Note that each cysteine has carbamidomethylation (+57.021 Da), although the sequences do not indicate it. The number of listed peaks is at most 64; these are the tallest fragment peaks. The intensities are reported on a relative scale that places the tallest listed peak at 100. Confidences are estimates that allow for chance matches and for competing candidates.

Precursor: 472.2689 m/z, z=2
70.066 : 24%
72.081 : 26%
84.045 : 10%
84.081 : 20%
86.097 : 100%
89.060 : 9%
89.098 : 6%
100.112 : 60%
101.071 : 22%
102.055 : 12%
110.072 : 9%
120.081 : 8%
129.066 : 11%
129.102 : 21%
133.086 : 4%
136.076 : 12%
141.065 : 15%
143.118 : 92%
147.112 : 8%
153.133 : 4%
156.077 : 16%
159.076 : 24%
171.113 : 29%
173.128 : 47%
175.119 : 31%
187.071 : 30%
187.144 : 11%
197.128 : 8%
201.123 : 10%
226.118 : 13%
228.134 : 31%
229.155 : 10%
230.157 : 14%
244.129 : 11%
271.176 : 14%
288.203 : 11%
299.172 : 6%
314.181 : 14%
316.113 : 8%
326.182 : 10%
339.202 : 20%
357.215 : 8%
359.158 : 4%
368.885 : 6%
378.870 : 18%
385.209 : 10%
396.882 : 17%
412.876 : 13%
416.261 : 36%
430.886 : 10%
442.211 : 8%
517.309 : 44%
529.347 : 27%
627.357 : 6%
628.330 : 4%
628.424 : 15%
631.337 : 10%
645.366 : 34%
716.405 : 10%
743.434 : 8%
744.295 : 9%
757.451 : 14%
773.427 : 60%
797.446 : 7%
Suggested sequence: GLGAQTGALR - 99%
Share of listed intensity explained: 49%; Bonds covered: 7 of 9; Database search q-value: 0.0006; Protein: Disco-interacting protein 2 homolog A (Dip2a, Q8BWT5); Position in protein: 1209-1218; Precursor neutral mass: 942.523 Da; Order taken from the database: G1-L2, G7-A8
Ion assignments:
mz,ion
84.045,Q-NH3 immonium
86.097,L/I immonium
101.071,Q immonium
129.066,internal GA
141.065,internal TG-H2O
143.118,a2
159.076,internal TG
171.113,b2
175.119,y1
228.134,b3
271.176,y2-NH3
288.203,y2
299.172,b4
314.181,y6-H2O^2
416.261,y4
517.309,y5
627.357,y6-H2O
645.366,y6
716.405,y7
773.427,y8

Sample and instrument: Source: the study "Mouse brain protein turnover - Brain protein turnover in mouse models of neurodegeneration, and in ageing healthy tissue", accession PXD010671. Sampled organism(s): Mus musculus. Sample conditions: medium: heavy lysine (13C6-lysine) diet. Proteins were subjected to digestion with trypsin. Which instrument and fragmentation? Q Exactive and HCD.